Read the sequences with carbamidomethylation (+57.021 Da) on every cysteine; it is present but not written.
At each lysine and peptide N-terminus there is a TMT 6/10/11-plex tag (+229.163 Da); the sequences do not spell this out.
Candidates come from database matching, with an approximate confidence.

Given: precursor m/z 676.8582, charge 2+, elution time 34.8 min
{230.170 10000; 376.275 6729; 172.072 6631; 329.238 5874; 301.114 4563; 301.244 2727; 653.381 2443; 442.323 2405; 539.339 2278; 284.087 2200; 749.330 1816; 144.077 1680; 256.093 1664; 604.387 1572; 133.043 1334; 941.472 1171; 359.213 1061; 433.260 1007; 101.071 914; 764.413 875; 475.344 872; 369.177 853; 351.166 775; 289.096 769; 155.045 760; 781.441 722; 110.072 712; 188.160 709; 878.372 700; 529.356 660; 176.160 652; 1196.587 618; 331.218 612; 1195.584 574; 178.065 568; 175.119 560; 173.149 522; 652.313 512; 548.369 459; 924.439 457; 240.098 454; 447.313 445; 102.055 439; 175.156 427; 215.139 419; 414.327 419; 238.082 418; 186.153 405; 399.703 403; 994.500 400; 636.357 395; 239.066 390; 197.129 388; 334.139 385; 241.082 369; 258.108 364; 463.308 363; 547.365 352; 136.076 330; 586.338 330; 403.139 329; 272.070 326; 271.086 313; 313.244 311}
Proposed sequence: EGW[Dioxidation]DEVK
Certainty: 85%
Not ruled out: something unlisted 15%
Modified residues: dioxidation on W3; Monoisotopic mass: 1351.7025 Da; Precursor error: -0.5 ppm; Intensity explained: 30%; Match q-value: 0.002; Protein: Nebulin (Neb, A0A571BF58); Protein's organism: Mus musculus; Residues the ladder does not order: G2-D4
Fragment annotation: Imm-E = 102.06 | intact tag = 230.17 | a1 = 331.22 | b1 = 359.21 | y1 = 376.28 | y2 = 475.34 | y3 = 604.39 | b4 = 749.33 | b5 = 878.37 | y6 = 994.50

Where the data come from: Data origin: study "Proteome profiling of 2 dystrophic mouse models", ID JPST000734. Taxonomy: Mus musculus. Conditions of this sample: strain: C57BL/6 background; material: tibialis anterior muscle; health: mixed: healthy and Duchenne muscular dystrophy models; time: 16 weeks of age; multiplexed genotypes: wild type, mdx, mdx52 (3 mice each); fraction: IEF fraction 15. The protease here was trypsin. Measured on Q Exactive (HCD).